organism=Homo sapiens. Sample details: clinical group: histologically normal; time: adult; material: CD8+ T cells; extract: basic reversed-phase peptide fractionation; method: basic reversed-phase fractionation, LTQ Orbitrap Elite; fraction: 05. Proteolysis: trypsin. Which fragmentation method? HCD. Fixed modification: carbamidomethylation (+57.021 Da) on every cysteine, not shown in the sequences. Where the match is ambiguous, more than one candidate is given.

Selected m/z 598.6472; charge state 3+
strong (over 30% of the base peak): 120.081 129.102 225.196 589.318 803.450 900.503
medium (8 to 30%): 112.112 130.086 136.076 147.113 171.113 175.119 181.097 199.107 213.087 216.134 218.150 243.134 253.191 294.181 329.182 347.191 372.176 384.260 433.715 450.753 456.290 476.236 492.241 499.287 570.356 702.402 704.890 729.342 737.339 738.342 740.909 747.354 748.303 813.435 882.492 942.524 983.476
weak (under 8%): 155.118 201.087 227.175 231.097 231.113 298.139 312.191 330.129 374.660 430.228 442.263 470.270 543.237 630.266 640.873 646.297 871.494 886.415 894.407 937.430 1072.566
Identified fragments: y1 +K = 147.11; y2 +A = 218.15; y3 +E = 347.19; y4 +E = 476.24; y5 +L = 589.32; y6 +I = 702.40; y7 +T = 803.45; y8 +P = 900.50; y8²⁺ = 450.75; b4 = 430.23; b6 +SE = 646.30; b7 +T = 747.35; y1-H2O = 129.10; y1-NH3 = 130.09; y3-H2O = 329.18; y8-H2O = 882.49; b7-H2O = 729.34; internal-PT-CO = 171.11; internal-PT-H2O = 181.10; internal-PT = 199.11; internal-EA = 201.09; internal-ET-H2O = 213.09; internal-SK = 216.13; internal-IL = 227.18; internal-ET = 231.10; internal-LE = 243.13; internal-PTI-H2O = 294.18; internal-PTI = 312.19; internal-EEA = 330.13; internal-LEE = 372.18; immonium F = 120.08
Interpretation: VSKN[+0.9840]SETFPTILEEAK - firm
Formula: C79H128N18O29
Theoretical neutral mass: 1792.9095 Da
Precursor mass error: +5.7 ppm
Backbone bonds with an ion: 11 of 15
Organism: Homo sapiens
Precursor neutral mass: 1792.920 Da